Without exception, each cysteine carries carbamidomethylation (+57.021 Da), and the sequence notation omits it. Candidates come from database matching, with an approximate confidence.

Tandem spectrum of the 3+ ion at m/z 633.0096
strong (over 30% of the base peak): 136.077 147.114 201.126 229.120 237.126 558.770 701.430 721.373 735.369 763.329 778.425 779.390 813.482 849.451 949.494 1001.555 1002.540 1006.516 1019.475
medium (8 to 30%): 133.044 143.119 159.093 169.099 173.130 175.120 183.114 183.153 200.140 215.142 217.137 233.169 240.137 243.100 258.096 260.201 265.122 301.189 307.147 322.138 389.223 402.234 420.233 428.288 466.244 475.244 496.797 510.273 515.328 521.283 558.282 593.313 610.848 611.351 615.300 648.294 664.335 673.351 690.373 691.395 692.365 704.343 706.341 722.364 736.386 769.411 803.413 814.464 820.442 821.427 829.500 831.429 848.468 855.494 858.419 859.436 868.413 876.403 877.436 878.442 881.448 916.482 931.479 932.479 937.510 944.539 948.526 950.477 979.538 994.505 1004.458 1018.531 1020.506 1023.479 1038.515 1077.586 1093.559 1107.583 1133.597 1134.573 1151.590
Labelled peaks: 949.49 b8; 849.45 y8; 147.11 y1; 778.43 y7; 721.37 b6; 307.15 y2; 691.40 y6; 820.44 b7; 521.28 y4; 948.53 y9; 931.48 b8-H2O; 420.23 y3; 704.34 b6-NH3; 475.24 b8++; 593.31 b5; 803.41 b7-NH3; 466.24 b8-H2O++; 1077.59 y10; 200.14 a2; 133.04 immonium C(cam)
Candidate peptides:
  QVHLDQVEVASGLTLCK 0.99
Elemental formula: C81H137N23O27S; Explained intensity: 23%; Bond coverage: 11 of 16; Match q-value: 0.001; Source protein: Cathepsin D (CTSD, P07339); Residues: 271-287; Species: Homo sapiens; Specificity: one end was not made by the enzyme

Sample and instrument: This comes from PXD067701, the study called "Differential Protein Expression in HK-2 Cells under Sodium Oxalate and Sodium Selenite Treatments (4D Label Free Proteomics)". Sample: Homo sapiens. Conditions of this sample: strain: HK-2; material: cells. Proteolytic enzyme: trypsin. Precursors were fragmented using HCD; instrument: Q Exactive.